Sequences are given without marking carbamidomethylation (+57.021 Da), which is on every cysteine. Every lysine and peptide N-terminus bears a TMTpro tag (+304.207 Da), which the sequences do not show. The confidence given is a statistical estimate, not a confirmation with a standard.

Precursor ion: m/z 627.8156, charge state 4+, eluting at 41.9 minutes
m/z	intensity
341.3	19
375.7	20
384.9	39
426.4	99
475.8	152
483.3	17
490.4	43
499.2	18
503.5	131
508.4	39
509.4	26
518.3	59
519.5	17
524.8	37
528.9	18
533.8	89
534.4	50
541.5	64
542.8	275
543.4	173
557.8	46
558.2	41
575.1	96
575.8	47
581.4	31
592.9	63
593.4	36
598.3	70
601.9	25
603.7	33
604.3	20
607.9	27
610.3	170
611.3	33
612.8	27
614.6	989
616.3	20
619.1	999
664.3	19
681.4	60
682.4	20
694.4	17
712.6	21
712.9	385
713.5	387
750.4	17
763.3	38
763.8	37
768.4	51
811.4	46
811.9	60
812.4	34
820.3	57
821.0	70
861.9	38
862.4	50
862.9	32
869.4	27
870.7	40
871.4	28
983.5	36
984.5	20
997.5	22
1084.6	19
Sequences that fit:
1) VNYSTNTPGQSQEHTGTQVR: 90%
Modifications: only the fixed ones
Molecular formula: C98[13C]7H167N31[15N]2O38
Cleavages seen: 6 of 19
Protein: Alkaline phosphatase (KY5_4199c, A0A291QCJ4)
Residues: 411-430
Species: Streptomyces formicae
Order not shown by the fragments: V1-N2, P8-R20
Ions assigned: 475.8 (y13^3); 503.5 (y4 or y14-H2O^3); 518.3 (b2); 519.5 (b2 M+1); 542.8 (b7^2); 575.1 (y16-H2O^3); 610.3 (y17^3); 681.4 (b3); 682.4 (b3 M+1); 712.9 (y13^2); 763.3 (y14^2); 768.4 (b4); 869.4 (b5); 983.5 (b6); 984.5 (b6 M+1)

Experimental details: Species sampled: Streptomyces formicae. Conditions of this sample: material: whole-cell biomass; medium: SFM agar; time: 5 days growth. Proteins were digested with trypsin. MS/MS on Orbitrap Eclipse, fragmentation by CID. Expect fragment mass errors of up to 0.5 m/z.